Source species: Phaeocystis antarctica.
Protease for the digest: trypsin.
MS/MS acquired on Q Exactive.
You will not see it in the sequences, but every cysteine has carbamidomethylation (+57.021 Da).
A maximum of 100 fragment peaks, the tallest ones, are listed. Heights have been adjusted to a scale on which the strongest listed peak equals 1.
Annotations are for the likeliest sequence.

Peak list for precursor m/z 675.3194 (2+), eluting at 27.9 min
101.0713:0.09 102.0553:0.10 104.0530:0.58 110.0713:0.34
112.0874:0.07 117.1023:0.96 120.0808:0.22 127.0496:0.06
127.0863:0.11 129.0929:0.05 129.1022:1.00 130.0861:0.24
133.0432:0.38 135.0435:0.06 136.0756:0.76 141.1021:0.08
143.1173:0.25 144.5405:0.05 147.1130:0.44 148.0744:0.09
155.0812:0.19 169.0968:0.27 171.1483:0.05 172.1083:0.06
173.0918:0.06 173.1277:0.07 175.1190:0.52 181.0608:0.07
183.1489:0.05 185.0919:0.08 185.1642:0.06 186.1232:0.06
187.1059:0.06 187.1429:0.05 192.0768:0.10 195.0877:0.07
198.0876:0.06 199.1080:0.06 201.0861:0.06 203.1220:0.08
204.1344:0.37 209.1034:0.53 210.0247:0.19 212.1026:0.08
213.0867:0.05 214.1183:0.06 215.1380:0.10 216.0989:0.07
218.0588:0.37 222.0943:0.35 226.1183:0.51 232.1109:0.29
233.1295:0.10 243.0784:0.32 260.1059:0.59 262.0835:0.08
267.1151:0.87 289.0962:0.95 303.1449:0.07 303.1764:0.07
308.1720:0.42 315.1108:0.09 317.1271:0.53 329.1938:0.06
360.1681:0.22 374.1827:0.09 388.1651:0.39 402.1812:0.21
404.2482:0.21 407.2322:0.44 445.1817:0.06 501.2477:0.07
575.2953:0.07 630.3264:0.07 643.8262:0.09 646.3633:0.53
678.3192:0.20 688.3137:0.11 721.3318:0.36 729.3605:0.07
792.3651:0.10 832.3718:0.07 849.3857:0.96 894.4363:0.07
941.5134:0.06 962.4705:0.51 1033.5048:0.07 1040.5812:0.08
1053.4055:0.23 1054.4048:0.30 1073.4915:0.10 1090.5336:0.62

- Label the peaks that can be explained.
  {"147.1130": "y1 +K", "204.1344": "y2 +G", "404.2482": "y4 +SL", "678.3192": "y6 +CN", "792.3651": "y7 +N", "849.3857": "y8 +G", "962.4705": "y9 +I", "1033.5048": "y10 +A", "1090.5336": "y11 +G", "260.1059": "b2 +VC", "317.1271": "b3 +G", "388.1651": "b4 +A", "501.2477": "b5 +I", "129.1022": "y1-H2O", "130.0861": "y1-NH3", "186.1232": "y2-H2O", "187.1059": "y2-NH3", "832.3718": "y8-NH3", "1073.4915": "y11-NH3", "232.1109": "a2", "360.1681": "a4", "289.0962": "internal CGA", "402.1812": "internal CGAI", "133.0432": "imm C(cam)"}

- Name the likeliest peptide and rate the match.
  VCGAIGNCNSLGK
Assignment confidence: 99%

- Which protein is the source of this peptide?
  Protein transport protein SEC23 (PANT1444_LOCUS8352, A0A7S0EHT2), residues 443 to 455.

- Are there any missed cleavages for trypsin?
  Missed cleavages: none.

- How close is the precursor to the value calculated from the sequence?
  With a calculated m/z of 675.3187, the error comes to +1.1 ppm.